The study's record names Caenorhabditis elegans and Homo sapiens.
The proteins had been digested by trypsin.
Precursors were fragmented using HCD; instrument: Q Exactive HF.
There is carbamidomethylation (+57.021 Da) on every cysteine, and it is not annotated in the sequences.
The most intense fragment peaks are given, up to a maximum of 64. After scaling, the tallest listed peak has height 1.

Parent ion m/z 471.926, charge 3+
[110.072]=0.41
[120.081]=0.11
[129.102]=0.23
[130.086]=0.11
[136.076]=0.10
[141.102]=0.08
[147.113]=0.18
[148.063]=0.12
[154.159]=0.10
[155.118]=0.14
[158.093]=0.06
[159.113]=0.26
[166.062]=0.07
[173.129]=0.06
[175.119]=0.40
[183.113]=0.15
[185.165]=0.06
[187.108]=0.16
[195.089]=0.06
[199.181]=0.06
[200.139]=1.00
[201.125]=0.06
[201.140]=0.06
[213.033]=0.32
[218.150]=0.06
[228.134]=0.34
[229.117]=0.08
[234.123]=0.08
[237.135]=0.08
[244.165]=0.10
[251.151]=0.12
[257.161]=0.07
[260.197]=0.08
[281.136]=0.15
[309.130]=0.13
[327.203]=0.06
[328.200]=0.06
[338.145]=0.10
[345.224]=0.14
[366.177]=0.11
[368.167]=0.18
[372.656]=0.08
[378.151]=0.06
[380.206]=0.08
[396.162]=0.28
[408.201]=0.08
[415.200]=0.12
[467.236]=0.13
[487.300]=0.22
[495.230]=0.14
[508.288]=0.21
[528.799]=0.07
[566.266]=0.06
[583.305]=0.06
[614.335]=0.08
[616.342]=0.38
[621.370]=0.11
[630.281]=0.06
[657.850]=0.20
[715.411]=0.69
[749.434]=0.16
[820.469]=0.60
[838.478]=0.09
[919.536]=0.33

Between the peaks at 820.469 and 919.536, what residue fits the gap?
Here the gap is 99.067, a match for valine (V) with its residue mass of 99.068.

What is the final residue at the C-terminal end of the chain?
That is arginine (R).

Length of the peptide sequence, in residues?
A total of 14 residues.

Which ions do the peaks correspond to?
y1 +R = 175.12 | y3 +AV = 345.22 | y4 +Y = 508.29 | y5 +I = 621.37 | y6 +Q = 749.43 | y7 +A = 820.47 | y8 +V = 919.54 | y9++ +H = 528.80 | y12++ +GGG = 614.34 | y13++ +S = 657.85 | b2 +VS = 187.11 | b6 = 495.23 | y1-NH3 = 158.09 | y2-NH3 = 257.16 | y3-NH3 = 328.20 | a2 = 159.11 | a6 = 467.24 | internal GGGH = 309.13 | immonium H = 110.07 | immonium Y = 136.08

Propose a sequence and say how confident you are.
* VSGGGHVAQIYAVR: 99%